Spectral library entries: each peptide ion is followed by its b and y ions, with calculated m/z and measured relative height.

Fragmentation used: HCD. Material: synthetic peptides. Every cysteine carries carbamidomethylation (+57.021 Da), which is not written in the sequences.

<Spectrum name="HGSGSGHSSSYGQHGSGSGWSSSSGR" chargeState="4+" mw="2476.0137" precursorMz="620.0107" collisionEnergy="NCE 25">
<mz>195.088 232.140 247.122 282.120 290.638 310.630 319.172 354.146 383.678 397.662 406.204 441.178 456.189 475.196 483.195 493.237 504.207 522.710 523.214 551.221 552.224 556.242 571.232 580.269 620.254 624.771 633.258 662.269 665.616 683.780 717.311 761.652 766.348 780.659 798.843 823.369 842.359 856.344 885.875 910.401 929.391 949.383 967.423 1054.455 1111.476</mz>
<rel_int>1 1 1 1 1 2 1 1 1 1 1 1 1 1 1 1 1 1 1 1 1 1 1 2 100 1 1 1 1 1 1 1 1 1 1 1 1 1 1 1 1 1 1 1 1</rel_int>
<ann>"b2" "y2" "y5^2" "b3" "y6^2" "b7^2" "y3" "b8^2" "y7^2" "b9^2" "y4" "b10^2" "b14^3" "b15^3" "b6" "y5" "b16^3" "b11^2" "b17^3" "b12^2" "b18^3" "y12^2" "b19^3" "y6" "b7" "y13^2" "b20^3" "b21^3" "y20^3" "b14^2" "y15^2" "y24^3" "y7" "y25^3" "y16^2" "y8" "y17^2" "b19^2" "y18^2" "y9" "y19^2" "b20^2" "y10" "y11" "y12"</ann>
</Spectrum>

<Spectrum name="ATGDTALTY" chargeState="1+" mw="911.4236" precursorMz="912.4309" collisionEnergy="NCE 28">
<mz>173.092 182.081 230.114 283.129 345.140 396.213 446.188 467.250 517.225 630.309 731.357 740.346</mz>
<rel_int>15 2 1 17 47 6 46 2 100 71 36 1</rel_int>
<ann>"b2" "y1" "b3" "y2" "b4" "y3" "b5" "y4" "b6" "b7" "b8" "y7"</ann>
</Spectrum>

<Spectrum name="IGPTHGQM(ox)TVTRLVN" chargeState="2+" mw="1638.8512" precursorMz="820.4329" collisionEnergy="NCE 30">
<mz>133.061 171.113 369.213 501.314 506.272 563.294 602.362 636.330 648.330 691.352 701.430 704.872 735.380 754.406 763.891 802.478 838.388 949.514 1038.504 1134.594 1271.652</mz>
<rel_int>5 5 5 7 47 19 12 47 31 23 8 47 67 100 81 8 7 10 6 55 14</rel_int>
<ann>"y1" "b2" "b4" "y4" "b5" "b6" "y5" "y11^2" "b12^2" "b7" "y6" "b13^2" "y13^2" "b14^2" "y14^2" "y7" "b8" "y8" "b10" "y10" "y11"</ann>
</Spectrum>

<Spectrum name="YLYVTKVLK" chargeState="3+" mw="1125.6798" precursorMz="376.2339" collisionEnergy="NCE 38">
<mz>147.113 260.197 277.155 294.708 359.265 487.360 588.408 687.476 850.540</mz>
<rel_int>100 83 64 7 60 32 78 36 8</rel_int>
<ann>"y1" "y2" "b2" "y5^2" "y3" "y4" "y5" "y6" "y7"</ann>
</Spectrum>

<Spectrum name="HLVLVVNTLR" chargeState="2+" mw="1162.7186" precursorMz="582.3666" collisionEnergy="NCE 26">
<mz>175.119 251.150 350.219 463.303 503.294 562.371 602.362 661.440 701.430 814.515 913.583 1026.667</mz>
<rel_int>12 73 21 10 3 4 11 3 16 44 100 23</rel_int>
<ann>"y1" "b2" "b3" "b4" "y4" "b5" "y5" "b6" "y6" "y7" "y8" "y9"</ann>
</Spectrum>

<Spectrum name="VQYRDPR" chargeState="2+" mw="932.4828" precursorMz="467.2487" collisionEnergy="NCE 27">
<mz>175.119 228.134 272.172 547.299 662.326</mz>
<rel_int>4 1 97 1 100</rel_int>
<ann>"y1" "b2" "y2" "b4" "b5"</ann>
</Spectrum>

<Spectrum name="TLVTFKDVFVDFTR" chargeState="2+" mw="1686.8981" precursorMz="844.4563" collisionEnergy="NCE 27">
<mz>175.119 215.139 276.167 314.207 415.255 423.235 526.295 538.262 562.324 563.798 637.330 637.332 687.856 737.390 784.399 793.932 805.445 883.467 904.514 998.494 1051.582 1126.589 1150.651 1265.678 1273.658 1374.705 1412.746 1473.774</mz>
<rel_int>6 74 14 28 22 44 5 15 9 17 36 36 72 100 41 12 20 34 13 100 6 73 4 14 52 64 1 19</rel_int>
<ann>"y1" "b2" "y2" "b3" "b4" "y3" "b9^2" "y4" "b5" "y9^2" "y5" "y10^2" "y11^2" "y12^2" "y6" "y13^2" "b7" "y7" "b8" "y8" "b9" "y9" "b10" "b11" "y10" "y11" "b12" "y12"</ann>
</Spectrum>

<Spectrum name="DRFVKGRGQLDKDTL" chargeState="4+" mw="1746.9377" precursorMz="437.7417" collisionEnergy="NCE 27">
<mz>132.102 233.150 272.135 306.175 348.861 386.556 410.898 419.204 424.898 458.759 467.597 476.271 505.939 518.272 522.789 523.285 539.622 551.796 579.331 591.298 615.844 636.844 700.891 758.405</mz>
<rel_int>30 19 10 2 4 2 16 44 16 3 14 7 100 46 9 4 78 85 6 10 44 19 9 4</rel_int>
<ann>"y1" "y2" "b2" "b8^3" "b9^3" "b10^3" "y11^3" "b3" "b11^3" "b8^2" "b12^3" "y4" "b13^3" "b4" "b9^2" "y9^2" "b14^3" "y10^2" "b10^2" "y5" "y11^2" "b11^2" "b12^2" "b13^2"</ann>
</Spectrum>

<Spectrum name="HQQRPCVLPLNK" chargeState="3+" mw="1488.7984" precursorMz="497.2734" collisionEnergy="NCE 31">
<mz>147.113 261.156 266.125 275.646 374.240 404.188 453.722 470.768 471.293 510.264 548.818 550.284 558.790 584.377 612.848 615.332 672.354 676.877 906.436 940.528 1019.520</mz>
<rel_int>18 18 10 2 2 8 30 1 11 100 1 3 31 2 13 23 9 20 4 1 19</rel_int>
<ann>"y1" "y2" "b2" "b4^2" "y3" "b6^2" "b7^2" "y8^2" "y4" "b8^2" "y9^2" "b4" "b9^2" "y5" "y10^2" "b10^2" "b11^2" "y11^2" "b7" "y8" "b8"</ann>
</Spectrum>

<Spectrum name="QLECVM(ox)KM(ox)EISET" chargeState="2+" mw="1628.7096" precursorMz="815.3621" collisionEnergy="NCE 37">
<mz>120.066 242.150 336.140 371.193 531.223 550.254 630.292 777.327 853.397 905.422 1099.501 1181.500</mz>
<rel_int>45 100 11 84 12 55 12 13 24 12 26 9</rel_int>
<ann>"y1" "b2" "y3" "b3" "b4" "y9^2" "b5" "b6" "y7" "b7" "y9" "b9"</ann>
</Spectrum>

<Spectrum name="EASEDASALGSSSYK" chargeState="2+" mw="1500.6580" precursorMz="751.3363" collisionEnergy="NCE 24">
<mz>147.113 201.087 288.119 310.176 397.208 417.162 484.240 532.189 543.259 571.272 603.226 607.780 628.294 651.296 686.815 690.258 741.378 761.295 812.415 874.379 899.447 931.400 970.484 1018.432 1085.511 1105.464 1192.496 1214.554 1301.586 1355.560 1372.623</mz>
<rel_int>6 18 8 6 8 7 13 11 1 16 10 2 100 13 3 6 58 8 48 8 75 2 35 1 41 1 1 13 20 1 1</rel_int>
<ann>"y1" "b2" "b3" "y2" "y3" "b4" "y4" "b5" "y11^2" "y5" "b6" "y12^2" "y6" "y13^2" "y14^2" "b7" "y7" "b8" "y8" "b9" "y9" "b10" "y10" "b11" "y11" "b12" "b13" "y12" "y13" "b14" "y14"</ann>
</Spectrum>

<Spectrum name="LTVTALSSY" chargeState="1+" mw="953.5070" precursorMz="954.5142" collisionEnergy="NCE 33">
<mz>182.081 215.139 269.113 314.207 356.145 415.255 469.229 486.292 540.266 599.376 686.408</mz>
<rel_int>26 63 42 12 30 53 11 100 6 22 8</rel_int>
<ann>"y1" "b2" "y2" "b3" "y3" "b4" "y4" "b5" "y5" "b6" "b7"</ann>
</Spectrum>

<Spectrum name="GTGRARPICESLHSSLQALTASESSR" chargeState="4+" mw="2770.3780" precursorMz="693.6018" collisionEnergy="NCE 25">
<mz>175.119 262.151 349.183 369.175 425.717 478.226 479.246 508.256 525.265 537.267 549.777 565.258 574.962 581.807 617.648 636.295 641.327 649.835 679.022 712.704 718.365 736.383 737.342 761.881 765.394 805.397 808.408 837.419 837.426 850.427 861.939 921.464 925.968 961.487 1018.029 1049.522 1162.606</mz>
<rel_int>2 1 5 2 2 5 6 9 7 17 1 20 17 1 74 31 100 4 37 15 9 3 50 3 3 3 2 2 2 22 9 20 3 2 2 8 2</rel_int>
<ann>"y1" "y2" "y3" "y7^2" "y8^2" "y4" "b13^3" "b14^3" "y10^2" "b15^3" "b10^2" "y5" "b16^3" "y11^2" "b17^3" "y6" "b18^3" "b12^2" "b19^3" "b20^3" "b13^2" "b21^3" "y7" "b14^2" "b22^3" "b15^2" "b23^3" "b24^3" "y16^2" "y8" "b16^2" "y9" "b17^2" "b18^2" "b19^2" "y10" "y11"</ann>
</Spectrum>

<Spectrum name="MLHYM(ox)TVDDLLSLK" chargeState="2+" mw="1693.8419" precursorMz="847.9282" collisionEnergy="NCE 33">
<mz>147.113 245.132 260.197 347.229 382.191 460.313 545.254 561.733 573.397 618.275 657.336 688.424 692.289 718.333 725.866 782.408 793.337 803.451 892.406 902.519 1003.567 1007.432 1122.459 1150.602 1235.543 1313.666 1348.628 1435.660 1450.725</mz>
<rel_int>34 3 21 44 100 16 17 11 17 5 2 13 10 4 74 7 5 10 7 9 19 4 24 17 18 21 4 2 3</rel_int>
<ann>"y1" "b2" "y2" "y3" "b3" "y4" "b4" "b9^2" "y5" "b10^2" "y11^2" "y6" "b5" "b12^2" "y12^2" "y13^2" "b6" "y7" "b7" "y8" "y9" "b8" "b9" "y10" "b10" "y11" "b11" "b12" "y12"</ann>
</Spectrum>